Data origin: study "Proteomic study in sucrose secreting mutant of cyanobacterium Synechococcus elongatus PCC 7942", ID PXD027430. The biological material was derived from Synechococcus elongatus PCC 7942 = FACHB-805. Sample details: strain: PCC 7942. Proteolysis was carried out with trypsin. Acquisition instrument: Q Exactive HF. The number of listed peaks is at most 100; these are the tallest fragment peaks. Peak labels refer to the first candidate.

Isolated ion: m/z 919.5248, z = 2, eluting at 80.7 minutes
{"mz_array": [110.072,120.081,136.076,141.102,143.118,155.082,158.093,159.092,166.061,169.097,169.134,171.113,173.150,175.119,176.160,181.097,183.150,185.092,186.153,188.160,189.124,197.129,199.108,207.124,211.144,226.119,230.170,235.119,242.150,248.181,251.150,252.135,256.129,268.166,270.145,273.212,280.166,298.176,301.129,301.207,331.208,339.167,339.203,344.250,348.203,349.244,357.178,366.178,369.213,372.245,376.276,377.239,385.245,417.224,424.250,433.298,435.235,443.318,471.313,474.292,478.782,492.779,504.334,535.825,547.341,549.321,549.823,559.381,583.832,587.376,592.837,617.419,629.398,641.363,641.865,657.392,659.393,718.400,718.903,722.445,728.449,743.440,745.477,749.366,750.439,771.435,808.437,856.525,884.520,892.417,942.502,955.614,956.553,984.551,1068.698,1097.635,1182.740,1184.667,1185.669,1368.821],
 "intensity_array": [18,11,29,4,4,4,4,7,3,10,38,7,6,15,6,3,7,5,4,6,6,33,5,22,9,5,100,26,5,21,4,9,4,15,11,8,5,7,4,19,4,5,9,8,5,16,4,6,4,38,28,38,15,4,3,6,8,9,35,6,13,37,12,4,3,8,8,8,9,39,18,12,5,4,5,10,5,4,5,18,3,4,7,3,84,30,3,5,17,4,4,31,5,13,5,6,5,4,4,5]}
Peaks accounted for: 189.124 = y2, 385.245 = y4, 377.239 = b1, 474.292 = b2, 587.376 = b3, 750.439 = b4, 984.551 = b6, 1097.635 = b7, 549.321 = b7²⁺, 1184.667 = b8, 592.837 = b8²⁺, 641.363 = b9²⁺, 171.113 = y2-H2O, 583.832 = b8-H2O²⁺, 718.400 = b11-H2O²⁺, 349.244 = a1, 559.381 = a3, 722.445 = a4, 956.553 = a6, 252.135 = int PAT-H2O, 256.129 = int SPA, 268.166 = int PVA, 270.145 = int PAT, 280.166 = int LSP-H2O, 298.176 = int LSP, 348.203 = int PHL, 357.178 = int SPAT, 369.213 = int LSPA, 435.235 = int PHLS, 110.072 = immonium H, 120.081 = immonium F, 136.076 = immonium Y, 230.170 = whole tag, 549.823 = b7²⁺ M+1, 641.865 = b9²⁺ M+1, 718.903 = b11-H2O²⁺ M+1, 1185.669 = b8 M+1
Sequences that fit: {"[TMT6plex]-FPLYPHLSPATPVAV": "99%"}
Mods: a TMT 6/10/11-plex tag on the N-terminus | Elemental formula: C87[13C]4H137N18[15N]O21 | Calculated monoisotopic mass: 1837.0341 Da | Precursor error: +0.5 ppm | Share of listed intensity explained: 45% | Cleavages seen: 10 of 14 | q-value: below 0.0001 | From protein: Serine hydroxymethyltransferase (glyA, Q31RK5) | Residues whose order the peaks leave open: P5-H6, A10-T11, P12-V13, A14-V15
Probably co-isolated: [TMT6plex]-AAVWNLPLQLQK[TMT6plex] (2+), giving 372.245 = b2, 376.276 = y1, 471.313 = b3, 504.334 = y2, 617.419 = y3, 657.392 = b4, 745.477 = y4, 771.435 = b5, 884.520 = b6, 955.614 = y6, 1068.698 = y7, 1182.740 = y8, 1368.821 = y9